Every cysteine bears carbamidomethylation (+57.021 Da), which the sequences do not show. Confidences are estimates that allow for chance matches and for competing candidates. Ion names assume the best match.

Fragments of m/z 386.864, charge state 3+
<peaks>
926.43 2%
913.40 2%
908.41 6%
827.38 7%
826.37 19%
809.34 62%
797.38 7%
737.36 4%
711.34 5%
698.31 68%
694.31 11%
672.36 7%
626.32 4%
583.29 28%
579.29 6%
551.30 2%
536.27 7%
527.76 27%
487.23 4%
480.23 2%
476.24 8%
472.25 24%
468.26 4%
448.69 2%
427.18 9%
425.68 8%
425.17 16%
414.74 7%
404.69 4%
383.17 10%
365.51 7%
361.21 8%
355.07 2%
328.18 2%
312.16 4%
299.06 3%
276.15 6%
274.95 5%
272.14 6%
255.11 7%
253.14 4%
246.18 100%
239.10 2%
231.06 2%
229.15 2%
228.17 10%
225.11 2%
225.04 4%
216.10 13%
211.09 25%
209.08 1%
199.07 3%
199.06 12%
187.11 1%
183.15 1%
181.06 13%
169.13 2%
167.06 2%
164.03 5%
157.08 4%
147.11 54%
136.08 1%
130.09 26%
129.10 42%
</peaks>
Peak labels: 147.11 y1 | 246.18 y2 | 361.21 y3 | 476.24 y4 | 672.36 y6 | 414.74 y7 2+ | 472.25 y8 2+ | 536.27 y9 2+ | 216.10 b2 | 487.23 b4 | 913.40 b8 | 129.10 y1-H2O | 130.09 y1-NH3 | 228.17 y2-H2O | 229.15 y2-NH3 | 527.76 y9-NH3 2+ | 199.07 b2-NH3 | 448.69 b8-NH3 2+ | 312.16 internal PVD | 427.18 internal PVDD | 468.26 internal DRPV
Candidate peptides: {"SQDRPVDDVK": 0.99}
PTMs: none
Calculated mass: 1157.5677 Da
Explained intensity: 48%
From protein: Peptidyl-prolyl cis-trans isomerase-like 1 (PPIL1, Q9Y3C6)
Location: 149-158
Species: Homo sapiens

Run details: The sample was obtained from Homo sapiens. The fragmentation method was HCD.